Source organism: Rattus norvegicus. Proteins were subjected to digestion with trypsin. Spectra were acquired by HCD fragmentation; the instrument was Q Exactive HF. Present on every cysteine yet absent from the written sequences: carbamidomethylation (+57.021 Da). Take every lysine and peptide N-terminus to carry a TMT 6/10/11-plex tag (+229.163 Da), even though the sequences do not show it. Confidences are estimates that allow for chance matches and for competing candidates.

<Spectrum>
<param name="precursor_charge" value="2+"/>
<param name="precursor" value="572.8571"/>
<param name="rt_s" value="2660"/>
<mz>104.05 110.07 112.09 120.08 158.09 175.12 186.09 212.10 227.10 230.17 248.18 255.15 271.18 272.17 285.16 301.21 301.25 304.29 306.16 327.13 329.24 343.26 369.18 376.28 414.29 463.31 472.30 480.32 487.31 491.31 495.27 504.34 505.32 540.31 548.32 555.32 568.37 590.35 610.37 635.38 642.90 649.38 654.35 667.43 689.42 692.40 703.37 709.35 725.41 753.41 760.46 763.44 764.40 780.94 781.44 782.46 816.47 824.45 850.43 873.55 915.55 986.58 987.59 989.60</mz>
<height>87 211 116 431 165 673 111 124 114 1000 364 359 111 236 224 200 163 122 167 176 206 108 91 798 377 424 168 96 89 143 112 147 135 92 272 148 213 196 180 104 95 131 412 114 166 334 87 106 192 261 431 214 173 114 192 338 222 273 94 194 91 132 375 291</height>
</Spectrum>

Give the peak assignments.
112.09 (R-17 immonium) | 120.08 (F immonium) | 158.09 (y1-17) | 175.12 (y1) | 230.17 (tag ion) | 255.15 (y2-17) | 272.17 (y2) | 285.16 (internal NVA) | 301.25 (a1) | 329.24 (b1) | 590.35 (b3) | 689.42 (b4) | 760.46 (b5) | 816.47 (y7) | 873.55 (b6)

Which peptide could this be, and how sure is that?
1. VFNVAIPR [0.99]